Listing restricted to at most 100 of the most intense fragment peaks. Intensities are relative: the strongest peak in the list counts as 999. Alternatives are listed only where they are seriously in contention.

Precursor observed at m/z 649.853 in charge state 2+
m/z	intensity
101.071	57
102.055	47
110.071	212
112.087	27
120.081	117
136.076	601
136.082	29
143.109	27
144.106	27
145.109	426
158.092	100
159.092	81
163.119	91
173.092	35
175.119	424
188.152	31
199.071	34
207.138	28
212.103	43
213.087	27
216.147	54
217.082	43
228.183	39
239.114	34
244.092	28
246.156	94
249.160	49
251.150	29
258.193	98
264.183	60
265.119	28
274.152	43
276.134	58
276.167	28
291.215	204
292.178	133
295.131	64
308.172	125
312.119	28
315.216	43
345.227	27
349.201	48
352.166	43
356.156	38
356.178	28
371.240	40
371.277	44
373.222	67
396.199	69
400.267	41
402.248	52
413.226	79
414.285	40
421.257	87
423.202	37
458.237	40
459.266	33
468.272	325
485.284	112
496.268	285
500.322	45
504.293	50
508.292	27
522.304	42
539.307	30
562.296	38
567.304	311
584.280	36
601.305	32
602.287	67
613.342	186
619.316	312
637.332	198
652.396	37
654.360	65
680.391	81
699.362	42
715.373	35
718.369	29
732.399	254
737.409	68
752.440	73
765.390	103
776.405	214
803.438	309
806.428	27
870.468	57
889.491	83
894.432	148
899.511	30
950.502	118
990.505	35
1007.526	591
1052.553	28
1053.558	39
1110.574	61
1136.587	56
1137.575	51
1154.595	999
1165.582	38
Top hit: (+144.10)-FGFAIGSQTAR 99%
Molecular formula: C56[13C]3H91N16[15N]O16
Calculated monoisotopic mass: 1297.6901 Da
Matched intensity: 44%
Cleavages seen: 8 of 10
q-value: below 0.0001
Protein match: PEST proteolytic signal-containing nuclear protein (Pcnp, Q6P8I4)
Position in protein: 71-81
Taxon: Mus musculus
Peak identities: {"101.071": "imm(Q)", "112.087": "imm(R-NH3)", "120.081": "imm(F)", "145.109": "tag ion", "158.092": "y1-NH3", "175.119": "y1", "246.156": "y2", "264.183": "a1", "276.134": "int. GFA", "292.178": "b1", "349.201": "b2", "458.237": "y4-NH3", "468.272": "a3", "496.268": "b3", "539.307": "a4", "562.296": "y5", "567.304": "b4", "601.305": "y6-H2O", "602.287": "y6-NH3", "619.316": "y6", "652.396": "a5", "680.391": "b5", "715.373": "y7-NH3", "732.399": "y7", "737.409": "b6", "803.438": "y8", "806.428": "b7-H2O", "950.502": "y9", "990.505": "y10-NH3", "1007.526": "y10", "1053.558": "b9"}

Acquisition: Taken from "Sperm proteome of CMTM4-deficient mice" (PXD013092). Sampled organism(s): Mus musculus. Recorded for this sample: material: sperm; itraq mix: Cmtm4 knockout and wild type. Protease for the digest: trypsin. Analysis was carried out on Q Exactive.